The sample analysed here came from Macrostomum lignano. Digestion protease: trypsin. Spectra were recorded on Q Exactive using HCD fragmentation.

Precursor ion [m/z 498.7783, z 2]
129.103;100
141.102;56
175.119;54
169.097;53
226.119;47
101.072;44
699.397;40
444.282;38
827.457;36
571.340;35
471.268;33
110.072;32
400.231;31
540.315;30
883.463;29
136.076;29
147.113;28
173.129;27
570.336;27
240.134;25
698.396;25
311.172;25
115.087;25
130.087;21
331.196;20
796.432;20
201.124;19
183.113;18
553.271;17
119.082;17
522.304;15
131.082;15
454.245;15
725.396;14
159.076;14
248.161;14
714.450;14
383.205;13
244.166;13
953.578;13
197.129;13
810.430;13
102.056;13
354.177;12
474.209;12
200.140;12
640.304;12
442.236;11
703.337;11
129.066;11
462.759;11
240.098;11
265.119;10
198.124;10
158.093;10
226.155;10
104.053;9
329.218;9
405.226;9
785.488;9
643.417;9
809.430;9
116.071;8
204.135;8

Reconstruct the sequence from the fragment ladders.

The precursor ion (m/z 498.7783, charge 2+) has a neutral mass of 995.542 Da.

With water plus a proton (19.018) as the starting point, the y ladder from the C-terminus reads:
y1 147.113: +128.095 = K
y2 244.166: +97.053 = P
y3 331.196: +87.030 = S
y? 725.396: +394.200 = an open gap
y? 796.432: +71.036 = A
y? 883.463: +87.031 = S
Beyond the last y ion, up to the whole peptide (MH+): 113.09 = L/I

Reading, N- to C-terminus: LSA[394.200 Da]SPK (unresolved stretches are given as masses). L stands for leucine or isoleucine, which have the same mass.

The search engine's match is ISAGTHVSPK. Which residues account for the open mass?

GTHV accounts for the 394.200 gap (calc. 394.196).
Calculated mass 995.540 Da; observed 995.542 Da.

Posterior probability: 0.99
Matched peaks: 110.072 -> imm H, 129.103 -> y1-H2O, 130.087 -> y1-NH3, 147.113 -> y1, 173.129 -> a2, 183.113 -> b2-H2O, 201.124 -> b2, 244.166 -> y2, 311.172 -> b4-H2O, 331.196 -> y3, 442.236 -> y9 2+, 725.396 -> y7, 796.432 -> y8, 883.463 -> y9
Probable co-eluting peptide: KPAAATPAAAAKPVTK (3+), giving 226.155 -> b2, 248.161 -> y2, 444.282 -> y4, 540.315 -> b6, 643.417 -> y6, 714.450 -> y7, 785.488 -> y8, 953.578 -> y10